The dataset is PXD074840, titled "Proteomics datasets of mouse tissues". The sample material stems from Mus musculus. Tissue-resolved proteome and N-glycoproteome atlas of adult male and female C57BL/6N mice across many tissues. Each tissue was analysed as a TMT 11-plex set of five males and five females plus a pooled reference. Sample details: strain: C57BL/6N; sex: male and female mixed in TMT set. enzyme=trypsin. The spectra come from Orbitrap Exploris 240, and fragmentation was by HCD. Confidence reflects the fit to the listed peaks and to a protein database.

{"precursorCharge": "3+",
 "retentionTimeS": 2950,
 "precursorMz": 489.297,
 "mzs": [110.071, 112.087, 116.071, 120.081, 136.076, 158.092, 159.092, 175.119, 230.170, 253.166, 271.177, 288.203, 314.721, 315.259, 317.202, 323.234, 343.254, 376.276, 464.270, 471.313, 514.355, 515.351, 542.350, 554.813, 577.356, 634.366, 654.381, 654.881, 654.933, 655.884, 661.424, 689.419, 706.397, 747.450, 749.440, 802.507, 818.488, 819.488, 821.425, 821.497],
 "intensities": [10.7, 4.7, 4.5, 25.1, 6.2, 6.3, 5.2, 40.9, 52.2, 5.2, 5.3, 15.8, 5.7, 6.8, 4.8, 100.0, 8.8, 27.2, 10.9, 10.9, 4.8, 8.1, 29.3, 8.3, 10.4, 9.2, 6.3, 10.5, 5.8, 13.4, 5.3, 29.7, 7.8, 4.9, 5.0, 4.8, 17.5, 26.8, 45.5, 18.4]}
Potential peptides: {"(tmt)-SFLEDIRK(tmt)": "very high, 99%"}
Calculated mass: 1464.8706 Da
Matched intensity: 48%
Protein: 6-phosphogluconate dehydrogenase, decarboxylating (Pgd, Q9DCD0)
Position in protein: 318-325
Measured neutral mass: 1464.869 Da
Interpreted peaks: 323.234 -> y3++, 230.170 -> intact tag, 821.425 -> b5, 376.276 -> y1, 120.081 -> imm. F, 464.270 -> b2, 577.356 -> b3, 515.351 -> y2-NH3, 706.397 -> b4, 314.721 -> y3-NH3++, 317.202 -> b1, 112.087 -> imm. R-NH3